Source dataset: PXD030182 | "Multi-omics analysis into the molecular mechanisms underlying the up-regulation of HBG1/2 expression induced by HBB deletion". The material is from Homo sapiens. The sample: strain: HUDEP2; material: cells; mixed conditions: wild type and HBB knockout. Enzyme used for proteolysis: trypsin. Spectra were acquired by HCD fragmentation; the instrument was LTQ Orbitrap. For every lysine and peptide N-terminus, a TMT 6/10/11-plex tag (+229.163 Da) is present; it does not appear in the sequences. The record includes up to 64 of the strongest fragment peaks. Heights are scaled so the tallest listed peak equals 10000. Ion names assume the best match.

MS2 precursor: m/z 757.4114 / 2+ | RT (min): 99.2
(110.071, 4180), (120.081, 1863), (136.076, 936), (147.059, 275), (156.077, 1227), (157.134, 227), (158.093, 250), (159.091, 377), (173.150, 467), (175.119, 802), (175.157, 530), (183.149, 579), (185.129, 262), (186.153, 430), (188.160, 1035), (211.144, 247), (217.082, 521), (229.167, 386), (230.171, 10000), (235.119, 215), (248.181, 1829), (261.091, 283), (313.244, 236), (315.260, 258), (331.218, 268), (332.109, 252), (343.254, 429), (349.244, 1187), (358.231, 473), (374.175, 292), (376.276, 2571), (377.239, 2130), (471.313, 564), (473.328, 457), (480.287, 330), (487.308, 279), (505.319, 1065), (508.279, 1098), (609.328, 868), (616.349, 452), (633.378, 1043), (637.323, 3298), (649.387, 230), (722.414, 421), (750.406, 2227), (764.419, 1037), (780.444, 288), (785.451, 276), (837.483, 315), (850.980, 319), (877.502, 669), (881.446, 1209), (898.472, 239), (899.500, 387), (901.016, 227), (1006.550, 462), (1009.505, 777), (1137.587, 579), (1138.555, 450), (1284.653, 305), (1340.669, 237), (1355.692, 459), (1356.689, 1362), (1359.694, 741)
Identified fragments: 120.081: immonium F, 230.171: whole tag, 261.091: internal-ME, 349.244: a1, 374.175: internal-MEL, 376.276: y1, 377.239: b1, 480.287: a2, 487.308: y2-H2O, 505.319: y2, 508.279: b2, 609.328: a3, 616.349: y3-NH3, 633.378: y3, 637.323: b3, 722.414: a4, 750.406: b4, 764.419: y4, 877.502: y5, 881.446: b5, 1006.550: y6, 1009.505: b6, 1137.587: y7, 1138.555: b7
Best match: FMELMQEK
Probability: 0.99
Chemical formula: C62[13C]8H114N12[15N]2O18S2
Calculated monoisotopic mass: 1512.8086 Da
Error: -0.2 ppm
Matched intensity: 60%
Order taken from the database: none